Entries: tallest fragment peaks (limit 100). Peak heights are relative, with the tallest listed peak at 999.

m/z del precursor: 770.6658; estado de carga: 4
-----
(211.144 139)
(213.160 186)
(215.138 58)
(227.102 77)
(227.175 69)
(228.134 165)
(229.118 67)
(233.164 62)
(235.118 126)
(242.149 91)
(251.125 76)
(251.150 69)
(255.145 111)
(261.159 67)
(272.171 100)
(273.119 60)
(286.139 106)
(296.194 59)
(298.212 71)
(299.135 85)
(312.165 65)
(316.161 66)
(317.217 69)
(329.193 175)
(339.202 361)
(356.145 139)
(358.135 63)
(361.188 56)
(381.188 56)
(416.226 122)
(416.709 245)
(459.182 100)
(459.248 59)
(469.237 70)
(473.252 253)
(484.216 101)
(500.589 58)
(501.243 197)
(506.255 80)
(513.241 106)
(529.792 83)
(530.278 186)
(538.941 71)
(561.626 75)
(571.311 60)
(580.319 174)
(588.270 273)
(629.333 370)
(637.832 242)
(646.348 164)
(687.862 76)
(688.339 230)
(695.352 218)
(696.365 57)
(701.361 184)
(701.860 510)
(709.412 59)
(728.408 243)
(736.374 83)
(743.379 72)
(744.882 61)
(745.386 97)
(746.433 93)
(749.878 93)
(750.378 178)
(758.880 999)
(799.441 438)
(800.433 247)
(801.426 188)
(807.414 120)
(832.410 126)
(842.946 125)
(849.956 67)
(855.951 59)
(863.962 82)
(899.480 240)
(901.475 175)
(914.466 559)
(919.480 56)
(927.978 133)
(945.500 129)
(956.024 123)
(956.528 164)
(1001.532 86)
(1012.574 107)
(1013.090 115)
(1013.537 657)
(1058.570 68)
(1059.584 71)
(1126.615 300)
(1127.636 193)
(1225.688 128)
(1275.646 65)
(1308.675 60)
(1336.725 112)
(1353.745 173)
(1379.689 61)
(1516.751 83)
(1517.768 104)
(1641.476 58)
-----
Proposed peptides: {"HAMEIIHLLTDQNPIQVIVDAVVNSGPR": "99%"}
PTMs: none; Elemental formula: C135H223N39O41S; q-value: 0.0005
Marked peaks: {"PI internal": 211.144, "VI internal": 213.160, "LT internal": 215.138, "II internal": 227.175, "QV internal": 228.134, "IQ internal": 242.149, "IH internal": 251.150, "y2-NH3": 255.145, "y2": 272.171, "VDA internal": 286.139, "y3-NH3": 312.165, "y3": 329.193, "PIQ internal": 339.202, "DQN internal": 358.135, "y4": 416.226, "b7 2+": 416.709, "TDQN internal": 459.182, "b8 2+": 473.252, "b13 3+": 506.255, "y5-NH3": 513.241, "b9 2+": 529.792, "b10-H2O 2+": 571.311, "b10 2+": 580.319, "y6": 629.333, "b11 2+": 637.832, "b6": 695.352, "b12 2+": 701.860, "y7": 728.408, "b13-H2O 2+": 749.878, "b13-NH3 2+": 750.378, "b13 2+": 758.880, "y8": 799.441, "b14 2+": 807.414, "b7": 832.410, "y9": 914.466, "b16 2+": 927.978, "b8": 945.500, "y10": 1013.537, "b9": 1058.570, "y11": 1126.615, "y12": 1225.688, "y13-NH3": 1336.725, "y13": 1353.745, "b13": 1516.751}

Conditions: Proteins were cut into peptides with trypsin. Fragmentation by HCD.